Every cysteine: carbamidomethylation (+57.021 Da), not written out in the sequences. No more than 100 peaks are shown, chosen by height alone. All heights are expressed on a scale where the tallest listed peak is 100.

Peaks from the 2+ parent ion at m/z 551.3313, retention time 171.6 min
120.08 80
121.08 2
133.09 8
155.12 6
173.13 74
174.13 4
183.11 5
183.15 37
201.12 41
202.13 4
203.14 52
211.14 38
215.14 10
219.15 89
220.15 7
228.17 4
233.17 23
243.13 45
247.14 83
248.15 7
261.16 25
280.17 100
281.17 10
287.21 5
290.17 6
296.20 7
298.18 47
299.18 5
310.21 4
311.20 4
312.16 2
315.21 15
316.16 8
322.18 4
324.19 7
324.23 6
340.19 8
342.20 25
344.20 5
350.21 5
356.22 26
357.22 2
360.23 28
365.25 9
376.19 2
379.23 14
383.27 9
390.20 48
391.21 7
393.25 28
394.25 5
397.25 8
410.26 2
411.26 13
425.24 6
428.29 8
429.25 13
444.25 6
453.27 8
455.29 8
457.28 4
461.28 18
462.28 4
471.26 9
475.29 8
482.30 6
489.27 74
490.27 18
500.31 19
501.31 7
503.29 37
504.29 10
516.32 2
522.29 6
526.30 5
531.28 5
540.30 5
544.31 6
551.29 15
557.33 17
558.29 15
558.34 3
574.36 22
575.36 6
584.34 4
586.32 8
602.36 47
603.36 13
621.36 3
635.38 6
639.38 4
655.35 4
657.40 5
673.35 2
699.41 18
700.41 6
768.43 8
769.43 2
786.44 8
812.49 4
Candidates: {"VFIELPLSIA": 0.99}
Modifications: none
Formula: C54H88N10O14
Theoretical neutral mass: 1100.6481 Da
Precursor mass error: -0.1 ppm
Organism: Homo sapiens
Measured neutral mass: 1100.648 Da
Specificity: one end was not made by the enzyme
Residues the ladder does not order: V1-F2, I9-A10
Peak assignments:
- y2, 203.14
- y3, 290.17
- y5, 500.31
- b2, 247.14
- b3, 360.23
- b4, 489.27
- b5, 602.36
- b6, 699.41
- b7, 812.49
- y5-H2O, 482.30
- b4-H2O, 471.26
- b5-H2O, 584.34
- a2, 219.15
- a4, 461.28
- a5, 574.36
- int(PLS-H2O), 280.17
- int(PLS), 298.18
- int(ELP-H2O), 322.18
- int(LPL), 324.23
- int(ELP), 340.19
- int(IEL), 356.22
- int(FIE), 390.20
- int(LPLS), 411.26
- int(IELP), 453.27
- int(FIEL), 503.29
- imm(F), 120.08
- imm(F) M+1, 121.08
- a2 M+1, 220.15
- b2 M+1, 248.15
- int(PLS-H2O) M+1, 281.17
- int(PLS) M+1, 299.18
- int(IEL) M+1, 357.22
- int(FIE) M+1, 391.21
- a4 M+1, 462.28
- b4 M+1, 490.27
- y5 M+1, 501.31
- int(FIEL) M+1, 504.29
- a5 M+1, 575.36
- b5 M+1, 603.36
- b6 M+1, 700.41

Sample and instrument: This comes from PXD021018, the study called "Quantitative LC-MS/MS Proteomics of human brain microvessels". In terms of species, the sample is from Homo sapiens. The sample: material: brain microvessels; extract: tryptic peptides (FASP). The protein sample was treated with trypsin for digestion. Peptides were fragmented with HCD and the spectra were recorded on Q Exactive HF.